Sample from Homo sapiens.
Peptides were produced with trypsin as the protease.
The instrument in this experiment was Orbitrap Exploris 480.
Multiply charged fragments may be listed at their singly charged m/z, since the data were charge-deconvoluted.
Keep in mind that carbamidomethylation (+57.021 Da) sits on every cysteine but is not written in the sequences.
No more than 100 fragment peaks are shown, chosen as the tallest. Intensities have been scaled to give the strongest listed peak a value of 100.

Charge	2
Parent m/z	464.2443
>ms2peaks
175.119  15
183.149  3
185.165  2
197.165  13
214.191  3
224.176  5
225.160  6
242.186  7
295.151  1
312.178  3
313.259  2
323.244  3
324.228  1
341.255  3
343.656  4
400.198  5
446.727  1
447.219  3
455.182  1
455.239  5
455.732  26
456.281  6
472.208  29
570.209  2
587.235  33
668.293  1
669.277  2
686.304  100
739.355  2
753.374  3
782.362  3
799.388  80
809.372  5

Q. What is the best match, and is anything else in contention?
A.
1) KLVDCHR: 99%

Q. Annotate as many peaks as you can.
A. 175.119 y1, 214.191 a2, 224.176 b2-H2O, 225.160 b2-NH3, 242.186 b2, 295.151 y2-NH3, 312.178 y2, 313.259 a3, 323.244 b3-H2O, 324.228 b3-NH3, 341.255 b3, 343.656 y5++, 400.198 y6++, 455.182 y3-NH3, 455.239 precursor-H2O++, 455.732 precursor-NH3++, 456.281 b4, 472.208 y3, 570.209 y4-NH3, 587.235 y4, 668.293 y5-H2O, 669.277 y5-NH3, 686.304 y5, 753.374 b6, 782.362 y6-NH3, 799.388 y6

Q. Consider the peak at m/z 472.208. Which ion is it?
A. What appears at m/z 472.208 is y3, namely the last 3 residues (CHR), charge 1+.

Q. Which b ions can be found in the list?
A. b2, b3, b4 and b6.

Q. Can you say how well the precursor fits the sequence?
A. Computed m/z 464.2451, giving -1.7 ppm error.